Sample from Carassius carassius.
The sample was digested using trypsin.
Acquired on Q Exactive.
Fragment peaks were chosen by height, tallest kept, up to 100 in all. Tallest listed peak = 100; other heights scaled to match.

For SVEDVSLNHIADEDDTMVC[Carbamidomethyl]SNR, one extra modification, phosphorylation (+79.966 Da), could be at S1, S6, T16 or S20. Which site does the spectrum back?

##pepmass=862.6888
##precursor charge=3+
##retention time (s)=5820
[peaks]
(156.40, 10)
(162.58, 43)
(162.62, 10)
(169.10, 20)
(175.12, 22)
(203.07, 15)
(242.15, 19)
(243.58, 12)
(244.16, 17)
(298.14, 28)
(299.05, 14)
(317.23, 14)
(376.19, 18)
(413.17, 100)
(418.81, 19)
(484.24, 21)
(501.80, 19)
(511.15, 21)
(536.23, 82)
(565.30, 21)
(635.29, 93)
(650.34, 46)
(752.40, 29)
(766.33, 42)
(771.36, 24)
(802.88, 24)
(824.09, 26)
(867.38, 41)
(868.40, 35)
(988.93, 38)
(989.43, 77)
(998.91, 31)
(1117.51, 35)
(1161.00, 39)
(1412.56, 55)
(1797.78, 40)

The answer is S1, corresponding to S[Phospho]VEDVSLNHIADEDDTMVC[Carbamidomethyl]SNR. The modification must be on S1, not on S6, to fit b4 at 511.15 and y17++ at 988.93. The evidence from y7 at 867.38, y17++ at 988.93 and y12 at 1412.56 fits S1 and not T16. Evidence: y4 at 536.23, y5 at 635.29 and y12 at 1412.56. Fits S1. Does not fit S20.

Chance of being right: 0.99
Interpreted peaks: 169.10 b2-H3PO4; 175.12 y1; 298.14 b3-H3PO4; 376.19 y3; 413.17 b4-H3PO4; 511.15 b4; 536.23 y4; 635.29 y5; 766.33 y6; 867.38 y7; 988.93 y17++; 1412.56 y12